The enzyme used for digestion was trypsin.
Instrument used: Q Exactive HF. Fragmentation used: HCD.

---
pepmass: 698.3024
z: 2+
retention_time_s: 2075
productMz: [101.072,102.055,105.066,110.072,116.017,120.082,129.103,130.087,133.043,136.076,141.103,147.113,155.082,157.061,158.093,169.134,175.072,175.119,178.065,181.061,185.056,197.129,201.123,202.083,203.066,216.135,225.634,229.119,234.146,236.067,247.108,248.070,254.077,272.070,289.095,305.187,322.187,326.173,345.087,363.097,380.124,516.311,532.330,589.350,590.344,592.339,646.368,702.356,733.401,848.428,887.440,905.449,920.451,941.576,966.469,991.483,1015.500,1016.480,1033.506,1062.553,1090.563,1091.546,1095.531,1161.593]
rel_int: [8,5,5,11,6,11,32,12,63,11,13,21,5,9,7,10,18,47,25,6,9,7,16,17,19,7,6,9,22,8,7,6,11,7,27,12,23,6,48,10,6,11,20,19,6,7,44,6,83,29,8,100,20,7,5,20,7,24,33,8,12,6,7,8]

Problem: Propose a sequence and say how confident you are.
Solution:
1. DSC(cam)QGDSGGPLFR, probability 99%

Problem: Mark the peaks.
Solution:
905.45 → y9+
733.40 → y7+
133.04 → imm C(cam)
345.09 → b3-H2O+
175.12 → y1+
646.37 → y6+
1033.51 → y10+
848.43 → y8+
289.10 → int(C(cam)Q)
1016.48 → y10-NH3+
322.19 → y2+
532.33 → y4+
589.35 → y5+
203.07 → b2+
175.07 → a2+
202.08 → int(SGG)
120.08 → imm F
363.10 → b3+
185.06 → b2-H2O+
101.07 → imm Q
887.44 → y9-H2O+
158.09 → y1-NH3+
1015.50 → y10-H2O+
248.07 → int(SC(cam))
155.08 → int(GP)

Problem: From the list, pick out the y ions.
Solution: y1, y2, y4, y5, y6, y7, y8, y9 and y10.